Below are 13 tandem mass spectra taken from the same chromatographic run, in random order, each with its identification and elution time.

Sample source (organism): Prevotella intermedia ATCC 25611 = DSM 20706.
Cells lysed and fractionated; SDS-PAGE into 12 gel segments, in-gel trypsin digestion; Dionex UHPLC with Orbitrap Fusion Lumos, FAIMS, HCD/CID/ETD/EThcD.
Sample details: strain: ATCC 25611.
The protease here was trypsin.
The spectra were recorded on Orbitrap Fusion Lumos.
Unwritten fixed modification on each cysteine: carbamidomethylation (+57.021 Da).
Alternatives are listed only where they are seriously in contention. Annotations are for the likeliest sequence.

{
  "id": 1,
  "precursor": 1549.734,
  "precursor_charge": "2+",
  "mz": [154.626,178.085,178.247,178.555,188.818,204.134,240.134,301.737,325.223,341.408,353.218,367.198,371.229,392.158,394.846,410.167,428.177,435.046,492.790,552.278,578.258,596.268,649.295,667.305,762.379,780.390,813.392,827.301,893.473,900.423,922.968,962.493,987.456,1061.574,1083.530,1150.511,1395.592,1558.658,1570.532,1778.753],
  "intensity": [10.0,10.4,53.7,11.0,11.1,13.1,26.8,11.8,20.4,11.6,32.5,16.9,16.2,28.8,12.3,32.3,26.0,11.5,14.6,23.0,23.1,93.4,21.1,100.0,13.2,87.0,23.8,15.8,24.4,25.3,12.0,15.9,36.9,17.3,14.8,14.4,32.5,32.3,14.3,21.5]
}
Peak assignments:
  204.134 y2 +GK
  367.198 y3 +Y
  552.278 y5 +NA
  813.392 y7 +NF
  900.423 y8 +S
  987.456 y9 +S
  1150.511 y10 +Y
  1395.592 y13 +GGM
  1558.658 y14 +Y
  1778.753 y16 +GY
  428.177 b5
  596.268 b7 +PA
  667.305 b8 +A
  780.390 b9 +I
  893.473 b10 +L
  410.167 b5-H2O
  578.258 b7-H2O
  649.295 b8-H2O
  762.379 b9-H2O
  962.493 b11-H2O
  1061.574 b12-H2O
  240.134 int. PAA
  353.218 int. PAAI
Possible sequences:
- (-17.03)-QAGTSPAAILSVLQGYYGGMYSSNFNAYGK 99%
Eluted at 70.1 min

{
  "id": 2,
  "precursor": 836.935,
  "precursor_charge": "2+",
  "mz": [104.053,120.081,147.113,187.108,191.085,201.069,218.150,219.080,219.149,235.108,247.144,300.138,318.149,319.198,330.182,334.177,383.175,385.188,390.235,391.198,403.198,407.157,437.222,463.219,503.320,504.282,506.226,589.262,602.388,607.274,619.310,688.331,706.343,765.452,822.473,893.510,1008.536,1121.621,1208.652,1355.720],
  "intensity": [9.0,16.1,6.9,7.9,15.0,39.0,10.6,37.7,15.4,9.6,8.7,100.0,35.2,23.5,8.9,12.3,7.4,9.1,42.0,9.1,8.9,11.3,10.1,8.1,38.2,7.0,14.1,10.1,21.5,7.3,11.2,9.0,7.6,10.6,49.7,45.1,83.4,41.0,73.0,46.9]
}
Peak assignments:
  147.113 y1 +K
  218.150 y2 +A
  319.198 y3 +T
  390.235 y4 +A
  503.320 y5 +I
  602.388 y6 +V
  765.452 y7 +Y
  822.473 y8 +G
  893.510 y9 +A
  1008.536 y10 +D
  1121.621 y11 +L
  1208.652 y12 +S
  1355.720 y13 +F
  219.080 b2 +MS
  318.149 b3 +V
  201.069 b2-H2O
  300.138 b3-H2O
  191.085 a2
  187.108 int. SV
  219.149 int. VF-CO
  235.108 int. FS
  247.144 int. VF
  334.177 int. SVF
  391.198 int. AGYV
  407.157 int. DAGY
  463.219 int. FSLD
  104.053 M immonium
  120.081 F immonium
Possible sequences:
- MSVFSLDAGYVIATAK 99%
Eluted at 50.0 min

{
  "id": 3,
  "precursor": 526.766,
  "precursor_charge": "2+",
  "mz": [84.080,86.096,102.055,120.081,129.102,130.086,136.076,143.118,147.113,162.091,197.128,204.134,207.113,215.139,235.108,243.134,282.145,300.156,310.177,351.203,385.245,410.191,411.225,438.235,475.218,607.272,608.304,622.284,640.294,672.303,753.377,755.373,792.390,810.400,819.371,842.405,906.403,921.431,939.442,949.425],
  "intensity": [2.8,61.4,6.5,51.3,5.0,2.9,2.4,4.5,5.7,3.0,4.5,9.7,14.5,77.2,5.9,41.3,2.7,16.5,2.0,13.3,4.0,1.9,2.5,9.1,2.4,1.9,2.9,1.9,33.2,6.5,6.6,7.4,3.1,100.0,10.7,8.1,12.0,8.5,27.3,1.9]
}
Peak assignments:
  147.113 y1 +K
  204.134 y2 +G
  351.203 y3 +F
  438.235 y4 +S
  640.294 y6 +DS
  753.377 y7 +I
  810.400 y8 +G
  939.442 y9 +E
  243.134 b2 +LE
  300.156 b3 +G
  129.102 y1-H2O
  130.086 y1-NH3
  622.284 y6-H2O
  792.390 y8-H2O
  921.431 y9-H2O
  282.145 b3-H2O
  215.139 a2
  84.080 K-NH3 immonium
  86.096 L/I immonium
  102.055 E immonium
  120.081 F immonium
Possible sequences:
- LEGIDSSFGK 99%
Probable co-eluting peptide: FSFNM(+15.99)TYK [z=2] - b2 235.108, y2 310.177, y3 411.225, y5 672.303, y6 819.371, y7 906.403
Eluted at 31.7 min

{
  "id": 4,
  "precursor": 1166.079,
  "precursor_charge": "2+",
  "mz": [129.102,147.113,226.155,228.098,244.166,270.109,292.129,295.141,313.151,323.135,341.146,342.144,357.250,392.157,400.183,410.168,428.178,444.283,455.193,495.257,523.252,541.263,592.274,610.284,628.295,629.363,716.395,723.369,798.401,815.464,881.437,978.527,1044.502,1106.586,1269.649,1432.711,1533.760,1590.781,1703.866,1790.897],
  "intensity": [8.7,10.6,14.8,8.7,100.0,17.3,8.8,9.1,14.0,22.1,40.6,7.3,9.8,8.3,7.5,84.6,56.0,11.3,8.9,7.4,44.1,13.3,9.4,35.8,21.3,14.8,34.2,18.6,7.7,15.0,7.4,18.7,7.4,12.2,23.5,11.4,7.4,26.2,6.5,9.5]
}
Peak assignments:
  147.113 y1 +K
  244.166 y2 +P
  357.250 y3 +I
  444.283 y4 +S
  629.363 y6 +GQ
  716.395 y7 +S
  815.464 y8 +V
  978.527 y9 +Y
  1106.586 y10 +Q
  1269.649 y11 +Y
  1432.711 y12 +Y
  1533.760 y13 +T
  1590.781 y14 +G
  1703.866 y15 +L
  1790.897 y16 +S
  270.109 b3 +(-17.03)-QAS
  341.146 b4 +A
  428.178 b5 +S
  541.263 b6 +L
  628.295 b7 +S
  798.401 b9 +LG
  129.102 y1-H2O
  226.155 y2-H2O
  323.135 b4-H2O
  410.168 b5-H2O
  523.252 b6-H2O
  610.284 b7-H2O
  723.369 b8-H2O
  881.437 b10-H2O
  1044.502 b11-H2O
  313.151 a4
  400.183 a5
  292.129 int. YQ
  455.193 int. YYQ
Possible sequences:
- (-17.03)-QASASLSLGTYYQYVSGQSIPK 99%
Eluted at 55.3 min

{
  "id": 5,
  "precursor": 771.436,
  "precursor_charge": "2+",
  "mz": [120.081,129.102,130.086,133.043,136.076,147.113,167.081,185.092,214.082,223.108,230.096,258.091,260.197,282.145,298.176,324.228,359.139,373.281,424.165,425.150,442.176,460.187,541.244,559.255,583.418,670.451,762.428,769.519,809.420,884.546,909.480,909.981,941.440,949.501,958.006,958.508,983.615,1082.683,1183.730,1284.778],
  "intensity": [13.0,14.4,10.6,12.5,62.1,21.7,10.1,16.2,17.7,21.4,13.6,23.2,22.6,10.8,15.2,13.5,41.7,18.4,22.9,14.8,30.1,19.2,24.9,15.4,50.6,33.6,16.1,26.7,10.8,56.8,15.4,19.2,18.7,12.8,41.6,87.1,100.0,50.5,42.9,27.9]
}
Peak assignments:
  147.113 y1 +K
  260.197 y2 +L
  373.281 y3 +L
  583.418 y5 +PL
  670.451 y6 +S
  769.519 y7 +V
  884.546 y8 +D
  983.615 y9 +V
  1082.683 y10 +V
  1183.730 y11 +T
  1284.778 y12 +T
  258.091 b2 +CP
  359.139 b3 +T
  460.187 b4 +T
  559.255 b5 +V
  129.102 y1-H2O
  130.086 y1-NH3
  442.176 b4-H2O
  541.244 b5-H2O
  941.440 b9-H2O
  133.043 a1
  230.096 a2
  762.428 parent-H2O^2
  167.081 int. SP-H2O
  185.092 int. SP
  298.176 int. SPL
  324.228 int. PLL
Possible sequences:
- CPTTVVDVSPLLLK 99%
Eluted at 46.2 min

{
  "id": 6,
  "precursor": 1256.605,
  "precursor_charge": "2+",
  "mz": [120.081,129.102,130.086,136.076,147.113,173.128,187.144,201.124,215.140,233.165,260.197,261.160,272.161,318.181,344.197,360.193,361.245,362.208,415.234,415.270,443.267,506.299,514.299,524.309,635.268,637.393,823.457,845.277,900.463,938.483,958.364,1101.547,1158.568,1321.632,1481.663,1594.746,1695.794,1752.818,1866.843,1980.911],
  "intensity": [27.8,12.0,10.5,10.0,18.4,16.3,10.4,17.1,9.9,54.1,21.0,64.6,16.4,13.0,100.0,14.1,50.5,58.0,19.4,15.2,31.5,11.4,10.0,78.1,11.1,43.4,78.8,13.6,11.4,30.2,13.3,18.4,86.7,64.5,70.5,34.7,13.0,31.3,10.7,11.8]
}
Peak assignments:
  147.113 y1 +K
  260.197 y2 +L
  361.245 y3 +T
  524.309 y4 +Y
  637.393 y5 +I
  823.457 y7 +GE
  938.483 y8 +D
  1101.547 y9 +Y
  1158.568 y10 +G
  1321.632 y11 +Y
  1481.663 y12 +C
  1594.746 y13 +L
  1695.794 y14 +T
  1752.818 y15 +G
  1866.843 y16 +N
  1980.911 y17 +N
  261.160 b2 +FL
  362.208 b3 +T
  129.102 y1-H2O
  130.086 y1-NH3
  506.299 y4-H2O
  344.197 b3-H2O
  443.267 b4-H2O
  514.299 b5-H2O
  900.463 b9-H2O
  233.165 a2
  173.128 int. TV-CO
  187.144 int. LT-CO
  201.124 int. TV
  215.140 int. LT
  272.161 int. TVA
  120.081 F immonium
  136.076 Y immonium
Possible sequences:
- FLTVANNGTLCYGYDGEIYTLK 99%
Eluted at 48.9 min

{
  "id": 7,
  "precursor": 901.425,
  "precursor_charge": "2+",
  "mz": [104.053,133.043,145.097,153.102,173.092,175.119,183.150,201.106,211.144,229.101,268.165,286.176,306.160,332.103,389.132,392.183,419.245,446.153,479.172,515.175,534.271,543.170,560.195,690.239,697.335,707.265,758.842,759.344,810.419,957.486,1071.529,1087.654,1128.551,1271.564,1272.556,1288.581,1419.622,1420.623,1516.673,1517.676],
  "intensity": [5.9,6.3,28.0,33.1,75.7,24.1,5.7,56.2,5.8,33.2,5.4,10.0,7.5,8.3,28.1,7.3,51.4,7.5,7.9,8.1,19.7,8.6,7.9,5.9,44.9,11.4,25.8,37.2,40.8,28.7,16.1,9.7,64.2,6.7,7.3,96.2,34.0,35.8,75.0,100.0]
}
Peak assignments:
  175.119 y1 +R
  306.160 y2 +M
  419.245 y3 +L
  534.271 y4 +D
  697.335 y5 +Y
  810.419 y6 +I
  957.486 y7 +F
  1071.529 y8 +N
  1128.551 y9 +G
  1288.581 y10 +C
  1419.622 y11 +M
  1516.673 y12 +P
  758.842 y12^2
  173.092 b2 +TA
  286.176 b3 +L
  1271.564 y10-NH3
  268.165 b3-H2O
  145.097 a2
  183.150 int. LP-CO
  201.106 int. PM-CO
  211.144 int. LP
  229.101 int. PM
  332.103 int. CGN
  389.132 int. PMC
  392.183 int. IYD
  446.153 int. PMCG
  479.172 int. CGNF
  560.195 int. PMCGN
  707.265 int. PMCGNF
  104.053 M immonium
  133.043 C(cam) immonium
  759.344 y12^2+i
  1272.556 y10-NH3+i
  1420.623 y11+i
  1517.676 y12+i
Possible sequences:
- TALPMCGNFIYDLMR 99%
Eluted at 54.4 min

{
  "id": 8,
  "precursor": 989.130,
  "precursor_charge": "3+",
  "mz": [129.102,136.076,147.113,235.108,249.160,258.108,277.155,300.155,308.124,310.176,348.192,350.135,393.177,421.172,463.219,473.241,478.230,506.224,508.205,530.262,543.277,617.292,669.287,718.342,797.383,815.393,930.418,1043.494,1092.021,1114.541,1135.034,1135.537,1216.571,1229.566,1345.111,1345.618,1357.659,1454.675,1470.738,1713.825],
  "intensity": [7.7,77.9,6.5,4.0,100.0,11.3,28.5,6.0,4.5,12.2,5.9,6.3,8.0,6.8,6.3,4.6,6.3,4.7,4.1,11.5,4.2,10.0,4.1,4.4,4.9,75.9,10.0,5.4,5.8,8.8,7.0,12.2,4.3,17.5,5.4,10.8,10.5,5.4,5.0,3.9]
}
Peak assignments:
  147.113 y1 +K
  310.176 y2 +Y
  473.241 y3 +Y
  530.262 y4 +G
  617.292 y5 +S
  718.342 y6 +T
  815.393 y7 +P
  930.418 y8 +D
  1043.494 y9 +L
  1114.541 y10 +A
  1229.566 y11 +D
  1357.659 y12 +K
  1470.738 y13 +L
  1713.825 y15 +DQ
  1135.034 y20^2
  1216.571 y21^2 +Y
  1345.111 y24^2 +ADA
  277.155 b2 +YI
  348.192 b3 +A
  463.219 b4 +D
  129.102 y1-H2O
  797.383 y7-H2O
  249.160 a2
  235.108 int. AY
  258.108 int. ADA
  300.155 int. IAD
  308.124 int. YSG
  350.135 int. DAY
  393.177 int. SGFT
  421.172 int. ADAY
  506.224 int. PTSGY
  508.205 int. TYDQ
  669.287 int. PTSGYY
  136.076 Y immonium
  1135.537 y20^2+i
  1345.618 y24^2+i
Possible sequences:
- YIADAYSGFTYDQLKDALDPTSGYYK 99%
Eluted at 50.3 min

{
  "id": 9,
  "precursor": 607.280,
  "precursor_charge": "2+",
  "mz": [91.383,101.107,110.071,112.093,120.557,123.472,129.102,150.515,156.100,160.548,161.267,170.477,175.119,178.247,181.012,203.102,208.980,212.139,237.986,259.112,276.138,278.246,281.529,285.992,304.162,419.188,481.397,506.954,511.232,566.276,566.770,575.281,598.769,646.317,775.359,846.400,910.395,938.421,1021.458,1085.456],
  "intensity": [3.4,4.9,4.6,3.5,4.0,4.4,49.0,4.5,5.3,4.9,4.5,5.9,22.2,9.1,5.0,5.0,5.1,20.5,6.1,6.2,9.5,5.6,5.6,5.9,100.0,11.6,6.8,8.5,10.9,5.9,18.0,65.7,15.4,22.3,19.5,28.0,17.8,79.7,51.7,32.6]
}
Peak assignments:
  175.119 y1 +R
  304.162 y2 +E
  419.188 y3 +D
  646.317 y5 +NI
  775.359 y6 +E
  938.421 y7 +Y
  1085.456 y8 +M(+15.99)
  276.138 b2 +KM(+15.99)
  910.395 b7
  1021.458 y8-CH4SO
  212.139 b2-CH4SO
  259.112 b2-NH3
  846.400 b7-CH4SO
  101.107 a1
  575.281 parent-CH4SO^2
  598.769 parent-NH3^2
Possible sequences:
- KM(+15.99)YENIDER 99%
Eluted at 19.2 min

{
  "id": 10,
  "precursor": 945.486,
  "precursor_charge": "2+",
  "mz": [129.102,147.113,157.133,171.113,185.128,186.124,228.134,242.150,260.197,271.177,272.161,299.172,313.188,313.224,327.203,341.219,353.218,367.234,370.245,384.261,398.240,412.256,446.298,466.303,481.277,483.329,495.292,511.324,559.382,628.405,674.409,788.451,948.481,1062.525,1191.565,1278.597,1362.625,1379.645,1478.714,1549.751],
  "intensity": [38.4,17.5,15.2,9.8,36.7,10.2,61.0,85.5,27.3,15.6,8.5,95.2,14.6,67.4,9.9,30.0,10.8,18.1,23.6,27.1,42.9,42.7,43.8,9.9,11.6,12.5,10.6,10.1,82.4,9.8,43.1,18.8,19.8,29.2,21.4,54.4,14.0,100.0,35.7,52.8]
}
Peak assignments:
  147.113 y1 +K
  260.197 y2 +I
  446.298 y4 +SV
  559.382 y5 +L
  674.409 y6 +D
  788.451 y7 +N
  948.481 y8 +C
  1062.525 y9 +N
  1191.565 y10 +E
  1278.597 y11 +S
  1379.645 y12 +T
  1478.714 y13 +V
  1549.751 y14 +A
  185.128 b2 +IA
  242.150 b3 +G
  341.219 b4 +V
  412.256 b5 +A
  511.324 b6 +V
  129.102 y1-H2O
  1362.625 y12-NH3
  157.133 a2
  313.224 a4
  384.261 a5
  483.329 a6
  171.113 int. VA
  228.134 int. AGV
  272.161 int. AVT
  299.172 int. AGVA
  327.203 int. GVAV
Possible sequences:
- IAGVAVTSENCNDLSVIK 99%
Eluted at 40.6 min

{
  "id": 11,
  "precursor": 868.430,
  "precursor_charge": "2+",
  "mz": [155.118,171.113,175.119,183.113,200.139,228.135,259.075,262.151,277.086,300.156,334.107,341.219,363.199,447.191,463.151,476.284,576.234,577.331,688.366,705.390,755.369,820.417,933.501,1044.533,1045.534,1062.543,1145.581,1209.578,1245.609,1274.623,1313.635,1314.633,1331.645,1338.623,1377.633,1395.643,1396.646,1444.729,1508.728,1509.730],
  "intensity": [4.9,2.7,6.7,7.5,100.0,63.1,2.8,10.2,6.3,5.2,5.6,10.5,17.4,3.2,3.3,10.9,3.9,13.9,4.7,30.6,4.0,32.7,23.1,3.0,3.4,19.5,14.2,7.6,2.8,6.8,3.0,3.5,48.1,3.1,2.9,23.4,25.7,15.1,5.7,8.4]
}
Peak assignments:
  175.119 y1 +R
  262.151 y2 +S
  363.199 y3 +T
  476.284 y4 +L
  577.331 y5 +T
  705.390 y6 +Q
  820.417 y7 +D
  933.501 y8 +L
  1062.543 y9 +E
  1209.578 y10 +M(+15.99)
  1338.623 y11 +E
  1395.643 y12 +G
  1508.728 y13 +I
  228.135 b2 +NI
  341.219 b3 +I
  688.366 y6-NH3
  1044.533 y9-H2O
  1145.581 y10-CH4SO
  1274.623 y11-CH4SO
  1331.645 y12-CH4SO
  1377.633 y12-H2O
  1444.729 y13-CH4SO
  200.139 a2
  171.113 int. IG
  259.075 int. EM(+15.99)-H2O
  277.086 int. EM(+15.99)
  300.156 int. IGE
  334.107 int. GEM(+15.99)
  447.191 int. IGEM(+15.99)
  463.151 int. GEM(+15.99)E
  1045.534 y9-H2O+i
  1396.646 y12+i
  1509.730 y13+i
Possible sequences:
- NIIGEM(+15.99)ELDQTLTSR 99%
Eluted at 40.5 min

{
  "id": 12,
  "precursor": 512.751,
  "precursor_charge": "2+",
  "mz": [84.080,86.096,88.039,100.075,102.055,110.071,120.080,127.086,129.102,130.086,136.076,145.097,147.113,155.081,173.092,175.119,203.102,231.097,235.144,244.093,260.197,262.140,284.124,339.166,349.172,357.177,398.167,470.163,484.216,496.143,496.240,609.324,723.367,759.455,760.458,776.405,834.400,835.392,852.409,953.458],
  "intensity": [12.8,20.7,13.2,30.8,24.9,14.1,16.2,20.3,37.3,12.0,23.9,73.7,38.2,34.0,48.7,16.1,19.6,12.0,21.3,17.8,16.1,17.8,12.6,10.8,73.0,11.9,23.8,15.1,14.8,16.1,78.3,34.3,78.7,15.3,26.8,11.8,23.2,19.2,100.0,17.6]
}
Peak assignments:
  147.113 y1 +K
  262.140 y2 +D
  349.172 y3 +S
  496.240 y4 +F
  609.324 y5 +L
  723.367 y6 +N
  852.409 y7 +E
  953.458 y8 +T
  173.092 b2 +AT
  129.102 y1-H2O
  130.086 y1-NH3
  834.400 y7-H2O
  155.081 b2-H2O
  284.124 b3-H2O
  398.167 b4-H2O
  145.097 a2
  203.102 int. TE-CO
  231.097 int. TE
  244.093 int. EN
  339.166 int. ENL-H2O
  357.177 int. ENL
  84.080 K-NH3 immonium
  86.096 L/I immonium
  88.039 D immonium
  102.055 E immonium
  120.080 F immonium
Possible sequences:
- ATENLFSDK 99%
Eluted at 27.3 min

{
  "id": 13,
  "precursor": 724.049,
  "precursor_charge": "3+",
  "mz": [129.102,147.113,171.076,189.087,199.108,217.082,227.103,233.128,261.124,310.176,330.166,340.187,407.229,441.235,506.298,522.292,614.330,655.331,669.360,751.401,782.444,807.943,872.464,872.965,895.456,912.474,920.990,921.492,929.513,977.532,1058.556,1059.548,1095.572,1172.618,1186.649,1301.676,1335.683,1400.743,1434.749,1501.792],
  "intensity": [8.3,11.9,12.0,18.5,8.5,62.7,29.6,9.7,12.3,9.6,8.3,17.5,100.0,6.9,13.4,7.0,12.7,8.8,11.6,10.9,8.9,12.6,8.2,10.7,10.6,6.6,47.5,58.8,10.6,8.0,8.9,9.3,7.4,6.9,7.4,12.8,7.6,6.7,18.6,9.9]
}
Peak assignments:
  147.113 y1 +K
  310.176 y2 +Y
  407.229 y3 +P
  506.298 y4 +V
  669.360 y5 +Y
  782.444 y6 +L
  929.513 y7 +F
  1058.556 y8 +E
  1186.649 y9 +K
  1301.676 y10 +D
  1400.743 y11 +V
  807.943 y13^2 +IT
  872.464 y14^2 +E
  920.990 y15^2 +P
  614.330 y15^3
  977.532 y16^2 +L
  217.082 b2 +TD
  330.166 b3 +L
  1501.792 b13
  129.102 y1-H2O
  189.087 a2
  199.108 int. PE-CO
  227.103 int. PE
  233.128 int. PY-CO
  261.124 int. PY
  340.187 int. LPE
  441.235 int. PEIT
  655.331 int. PEITVD
  872.965 y14^2+i
  921.492 y15^2+i
Possible sequences:
- TDLPEITVDKEFLYVPYK 99%
Eluted at 47.7 min